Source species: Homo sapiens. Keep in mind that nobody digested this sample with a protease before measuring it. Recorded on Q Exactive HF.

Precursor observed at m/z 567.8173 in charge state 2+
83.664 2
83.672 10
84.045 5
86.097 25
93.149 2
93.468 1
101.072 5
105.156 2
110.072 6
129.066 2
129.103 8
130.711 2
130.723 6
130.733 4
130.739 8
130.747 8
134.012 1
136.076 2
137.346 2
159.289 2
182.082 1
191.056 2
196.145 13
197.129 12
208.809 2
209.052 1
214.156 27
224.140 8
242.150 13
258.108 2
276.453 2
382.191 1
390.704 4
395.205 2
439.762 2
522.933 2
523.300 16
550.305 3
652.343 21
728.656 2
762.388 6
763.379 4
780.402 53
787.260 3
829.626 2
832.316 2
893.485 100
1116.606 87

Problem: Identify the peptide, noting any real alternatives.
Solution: QIIQEKRGY - 0.99

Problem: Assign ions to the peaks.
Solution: {"Imm-E-H2O": 84.045, "Imm-L/I": 86.097, "a(1)": 101.072, "Imm-Y": 136.076, "y(1)": 182.082, "a(2)": 214.156, "b(2)-H2O": 224.140, "b(2)": 242.150, "int. QE": 258.108, "y(6)-NH3²⁺": 382.191, "y(6)²⁺": 390.704, "y(3)": 395.205, "b(7)-H2O²⁺": 439.762, "y(4)": 523.300, "y(5)": 652.343, "y(6)-H2O": 762.388, "y(6)-NH3": 763.379, "y(6)": 780.402, "y(7)": 893.485}

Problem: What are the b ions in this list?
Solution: b2.

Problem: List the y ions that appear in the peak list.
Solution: y1, y3, y4, y5, y6 and y7.